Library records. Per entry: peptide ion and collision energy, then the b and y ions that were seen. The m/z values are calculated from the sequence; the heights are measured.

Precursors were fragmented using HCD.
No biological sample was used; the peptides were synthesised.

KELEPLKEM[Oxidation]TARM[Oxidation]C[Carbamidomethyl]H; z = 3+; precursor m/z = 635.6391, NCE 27
```text
- 703.323 (100) y11²⁺
- 824.386 (67) y13²⁺
- 888.908 (67) y14²⁺
- 156.077 (33) y1
- 767.844 (25) y12²⁺
- 500.271 (17) b4
- 608.318 (17) b10²⁺
- 258.145 (8) b2
- 371.229 (8) b3
```

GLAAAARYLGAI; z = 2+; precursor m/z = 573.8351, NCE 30
```text
- 834.483 (100) y8
- 242.150 (78) b3
- 905.520 (77) y9
- 171.113 (71) b2
- 976.557 (70) y10
- 763.446 (68) y7
- 132.102 (62) y1
- 887.510 (50) b9
- 1015.568 (43) b11
- 944.531 (38) b10
- 774.426 (36) b8
- 313.187 (23) b4
- 203.139 (21) y2
- 692.409 (21) y6
- 611.362 (13) b7
- 260.160 (12) y3
- 384.224 (12) b5
- 387.716 (6) b8²⁺
- 472.769 (6) b10²⁺
- 373.245 (3) y4
- 508.288 (3) b11²⁺
- 306.185 (2) b7²⁺
- 417.745 (2) y8²⁺
- 453.264 (2) y9²⁺
- 455.261 (2) b6
- 536.308 (2) y5
- 488.782 (1) y10²⁺
```

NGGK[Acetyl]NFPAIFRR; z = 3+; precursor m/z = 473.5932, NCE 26
```text
- 510.791 (100) y8²⁺
- 652.865 (48) y11²⁺
- 624.354 (46) y10²⁺
- 453.769 (34) y7²⁺
- 595.843 (32) y9²⁺
- 380.235 (26) y6²⁺
- 172.072 (8) b2
- 175.119 (3) y1
- 229.093 (2) b3
- 399.199 (2) b4
- 759.462 (2) y6
- 331.708 (1) y5²⁺
- 478.288 (1) y3
```

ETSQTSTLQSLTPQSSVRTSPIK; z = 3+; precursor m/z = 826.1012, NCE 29
```text
- 1016.058 (100) y19²⁺
- 965.534 (90) y18²⁺
- 600.341 (85) y11²⁺
- 750.923 (77) y14²⁺
- 814.952 (75) y15²⁺
- 1199.674 (72) y11
- 871.494 (63) y16²⁺
- 650.865 (44) y12²⁺
- 922.018 (37) y17²⁺
- 1123.603 (36) y21²⁺
- 1300.722 (18) y12
- 231.098 (15) b2
- 707.407 (15) y13²⁺
- 357.250 (14) y3
- 1080.087 (14) y20²⁺
- 147.113 (12) y1
- 547.236 (10) b5
- 974.563 (10) y9
- 1500.838 (10) y14
- 446.188 (7) b4
- 444.282 (5) y4
- 1628.897 (5) y15
- 701.430 (4) y6
- 1413.806 (4) y13
```

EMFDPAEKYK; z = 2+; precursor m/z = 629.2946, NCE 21
```text
- 735.404 (100) y6
- 997.499 (30) y8
- 523.186 (28) b4
- 850.430 (23) y7
- 499.253 (22) y8²⁺
- 261.090 (19) b2
- 368.205 (14) y6²⁺
- 564.773 (12) y9²⁺
- 438.271 (9) y3
- 147.113 (8) y1
- 310.176 (7) y2
- 408.159 (5) b3
- 820.318 (4) b7
- 567.314 (2) y4
- 638.351 (2) y5
- 1111.476 (2) b9
- 425.719 (1) y7²⁺
```

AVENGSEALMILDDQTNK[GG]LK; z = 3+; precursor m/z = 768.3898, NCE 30
```text
- 1075.538 (100) y8
- 1188.622 (99) y9
- 171.113 (90) b2
- 1301.706 (45) y10
- 960.511 (39) y7
- 717.425 (38) y5
- 1432.746 (33) y11
- 616.378 (25) y4
- 845.484 (24) y6
- 871.416 (23) b9
- 147.113 (19) y1
- 1002.456 (19) b10
- 260.197 (18) y2
- 300.155 (16) b3
- 594.815 (15) y9²⁺
- 502.335 (13) y3
- 651.357 (12) y10²⁺
- 758.332 (12) b8
- 1545.830 (12) y12
- 716.877 (10) y11²⁺
- 773.419 (10) y12²⁺
- 873.459 (9) y14²⁺
- 1067.028 (9) y18²⁺
- 687.294 (7) b7
- 808.937 (7) y13²⁺
- 1616.868 (5) y13
- 538.273 (4) y8²⁺
- 1115.540 (4) b11
- 471.220 (3) b5
- 480.759 (3) y7²⁺
- 916.975 (3) y15²⁺
- 414.198 (2) b4
- 423.246 (2) y6²⁺
- 1116.562 (2) y19²⁺
```

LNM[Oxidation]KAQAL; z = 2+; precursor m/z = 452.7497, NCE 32
```text
- 132.102 (100) y1
- 203.139 (62) y2
- 791.408 (45) y7
- 228.134 (39) b2
- 677.365 (37) y6
- 530.330 (36) y5
- 574.302 (22) b5
- 375.170 (21) b3
- 702.360 (16) b6
- 773.397 (10) b7
- 396.208 (8) y7²⁺
- 503.265 (7) b4
- 331.198 (6) y3
- 287.655 (5) b5²⁺
- 402.235 (4) y4
```